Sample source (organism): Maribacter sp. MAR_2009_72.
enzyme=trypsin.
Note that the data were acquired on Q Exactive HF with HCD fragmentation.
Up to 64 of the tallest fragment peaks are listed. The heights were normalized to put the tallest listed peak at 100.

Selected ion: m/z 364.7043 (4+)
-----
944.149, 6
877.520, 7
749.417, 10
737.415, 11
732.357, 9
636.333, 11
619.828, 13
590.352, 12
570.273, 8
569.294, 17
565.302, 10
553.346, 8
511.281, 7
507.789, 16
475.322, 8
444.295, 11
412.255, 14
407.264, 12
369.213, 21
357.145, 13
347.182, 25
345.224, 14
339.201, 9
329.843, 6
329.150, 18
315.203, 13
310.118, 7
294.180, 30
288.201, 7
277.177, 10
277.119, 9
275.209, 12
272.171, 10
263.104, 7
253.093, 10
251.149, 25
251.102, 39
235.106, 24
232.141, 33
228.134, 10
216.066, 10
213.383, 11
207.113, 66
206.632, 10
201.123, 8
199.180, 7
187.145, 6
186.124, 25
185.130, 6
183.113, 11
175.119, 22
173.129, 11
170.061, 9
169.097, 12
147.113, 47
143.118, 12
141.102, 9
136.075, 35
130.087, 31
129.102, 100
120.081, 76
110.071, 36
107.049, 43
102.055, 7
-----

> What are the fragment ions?
imm(H) = 110.071 | imm(F) = 120.081 | y1-H2O = 129.102 | y1-NH3 = 130.087 | y1 = 147.113 | b2 = 228.134 | y2 = 294.180 | y3 = 407.264 | y8²⁺ = 507.789 | y9²⁺ = 565.302 | y5 = 636.333 | y6 = 749.417 | y7 = 877.520

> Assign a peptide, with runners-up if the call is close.
* LNVDHKINDIFK 0.99

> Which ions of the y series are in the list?
y1, y2, y3, y5, y6, y7, y8 and y9.

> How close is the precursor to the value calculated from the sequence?
The calculated m/z comes out at 364.7043, for an error of 0.0 ppm.

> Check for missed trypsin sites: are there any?
Yes: after K6 (1 in all).